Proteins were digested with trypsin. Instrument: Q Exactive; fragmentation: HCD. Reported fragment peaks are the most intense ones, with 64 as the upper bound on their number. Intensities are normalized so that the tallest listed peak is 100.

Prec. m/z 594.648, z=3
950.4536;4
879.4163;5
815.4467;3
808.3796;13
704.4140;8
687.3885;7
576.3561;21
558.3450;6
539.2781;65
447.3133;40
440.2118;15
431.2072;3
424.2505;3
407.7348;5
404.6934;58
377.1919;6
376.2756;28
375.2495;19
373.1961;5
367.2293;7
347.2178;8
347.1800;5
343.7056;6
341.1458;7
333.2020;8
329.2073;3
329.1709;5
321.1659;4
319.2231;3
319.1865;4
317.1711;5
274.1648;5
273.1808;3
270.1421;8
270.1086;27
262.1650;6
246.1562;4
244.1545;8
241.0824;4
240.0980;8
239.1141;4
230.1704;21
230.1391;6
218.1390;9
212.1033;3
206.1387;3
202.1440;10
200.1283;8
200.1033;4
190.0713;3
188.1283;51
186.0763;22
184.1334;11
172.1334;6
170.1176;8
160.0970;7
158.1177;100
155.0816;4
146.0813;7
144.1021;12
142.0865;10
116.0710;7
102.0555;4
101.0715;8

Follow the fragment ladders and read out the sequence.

The neutral mass is 1780.922 Da for the 3+ precursor at m/z 594.648.

y ladder as read from the C-terminus, with water plus a proton (19.018) as the base:
y1 376.2756: +357.2578 = K(+229.16)
y2 447.3133: +71.0377 = A
y3 576.3561: +129.0428 = E
y4 704.4140: +128.0579 = Q
Step from the last y ion to MH+: 1077.52 = an unassigned stretch

b series, read from the N-terminus, beginning at a proton (1.007):
b1 367.2293: +366.2220 = H with the terminal +229.16
b2 424.2505: +57.0212 = G
b3 539.2781: +115.0276 = D
b(n) 808.3796: +269.1015 = an unassigned stretch
b(n) 879.4163: +71.0367 = A
b(n) 950.4536: +71.0373 = A

Between the cleavages of b 950.4536 and y 704.4140, by the precursor mass: 128.07 = Q

Sequence with mass gaps: [+229.1629]-HGD<gap 269.1015>AAQQEAK[+229.1629].

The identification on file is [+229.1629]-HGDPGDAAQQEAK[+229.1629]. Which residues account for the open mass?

269.1015 Da is PGD, whose residues add up to 269.101.
Peptide mass: 1780.911 Da (calculated).

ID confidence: 0.99
Labelled peaks: 101.07 (Q immonium); 102.06 (E immonium); 230.17 (intact tag); 270.11 (internal-GDP); 270.14 (b3 2+); 341.15 (internal-PGDA); 343.71 (y4-H2O 2+); 347.18 (b5 2+); 367.23 (b1); 376.28 (y1); 404.69 (b6 2+); 407.73 (y5-H2O 2+); 424.25 (b2); 431.21 (b7-H2O 2+); 440.21 (b7 2+); 447.31 (y2); 539.28 (b3); 558.35 (y3-H2O); 576.36 (y3); 687.39 (y4-NH3); 704.41 (y4); 808.38 (b6); 815.45 (y5-NH3); 879.42 (b7); 950.45 (b8)